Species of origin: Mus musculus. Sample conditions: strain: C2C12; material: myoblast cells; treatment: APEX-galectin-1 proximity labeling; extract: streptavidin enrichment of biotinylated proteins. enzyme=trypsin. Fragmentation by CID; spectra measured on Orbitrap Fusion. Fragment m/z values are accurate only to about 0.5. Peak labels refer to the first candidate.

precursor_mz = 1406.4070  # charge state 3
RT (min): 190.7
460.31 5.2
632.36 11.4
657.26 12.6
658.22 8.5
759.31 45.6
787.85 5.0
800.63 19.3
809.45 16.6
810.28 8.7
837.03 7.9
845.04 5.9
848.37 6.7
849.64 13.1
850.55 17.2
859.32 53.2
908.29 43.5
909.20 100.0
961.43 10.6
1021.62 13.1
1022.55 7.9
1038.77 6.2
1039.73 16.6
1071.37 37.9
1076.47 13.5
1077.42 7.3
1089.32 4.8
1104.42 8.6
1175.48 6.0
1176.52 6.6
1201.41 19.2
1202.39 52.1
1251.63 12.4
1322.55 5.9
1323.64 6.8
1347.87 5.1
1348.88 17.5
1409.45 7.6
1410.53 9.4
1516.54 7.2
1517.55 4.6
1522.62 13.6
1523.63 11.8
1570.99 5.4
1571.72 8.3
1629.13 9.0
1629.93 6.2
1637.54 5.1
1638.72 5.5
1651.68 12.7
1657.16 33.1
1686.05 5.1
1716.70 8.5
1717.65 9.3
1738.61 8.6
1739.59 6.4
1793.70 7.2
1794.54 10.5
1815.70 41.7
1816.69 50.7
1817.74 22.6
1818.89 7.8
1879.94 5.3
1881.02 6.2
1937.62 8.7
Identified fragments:
ion	m/z
b2	460.31
y6	632.36
b10^2	759.31
b11^2	809.45
y8	848.37
b12^2	859.32
b13^2	908.29
y9	961.43
b15^2	1021.62
y19^2	1038.77
b16^2	1071.37
y10	1076.47
y10 M+1	1077.42
b6	1104.42
y11	1175.48
b7 or y22^2	1201.41
y23^2	1251.63
y12	1322.55
y13	1409.45
b10	1516.54
b10 M+1	1517.55
y14	1522.62
y14 M+1	1523.63
b25^2	1571.72
b26^2	1629.13
y15	1637.54
y15 M+1	1638.72
b12	1716.70
b12 M+1	1717.65
y16	1738.61
y16 M+1	1739.59
b13	1815.70
b13 M+1	1816.69
Proposed peptide: (+229.16)-DDK(+229.16)ESAPISDTVVPEVPQLTDLSFVDITDSSIGLR
Est. probability: 0.99
Elemental formula: C179[13C]8H304N42[15N]2O65
Monoisotopic mass: 4216.2044 Da
Explained intensity: 53%
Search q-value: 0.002
Taxon: Mus musculus
Measured neutral mass: 4216.199 Da